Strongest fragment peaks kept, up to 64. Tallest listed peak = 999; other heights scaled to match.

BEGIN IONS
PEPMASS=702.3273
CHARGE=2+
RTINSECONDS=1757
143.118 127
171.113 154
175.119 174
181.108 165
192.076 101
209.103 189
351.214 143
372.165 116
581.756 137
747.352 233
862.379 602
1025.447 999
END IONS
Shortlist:
1. AVAHYDQQMGQR, 99%
PTMs: none
Calculated mass: 1402.6412 Da
Error: -0.8 ppm
Cleavages seen: 6 of 11
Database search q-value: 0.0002
Source protein: Guanylate binding protein 1 (GBP1, F7D8W6)
Species: Equus caballus
Marked peaks:
143.118: a2
171.113: b2
175.119: y1
181.108: int AH-CO
209.103: int AH
372.165: int AHY
581.756: y9²⁺
747.352: y6
862.379: y7
1025.447: y8

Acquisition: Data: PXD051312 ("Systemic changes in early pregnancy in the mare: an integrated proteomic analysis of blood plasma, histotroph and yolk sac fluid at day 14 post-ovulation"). Sample: Equus caballus. Peptides were produced with trypsin as the protease. MS/MS fragmentation: HCD.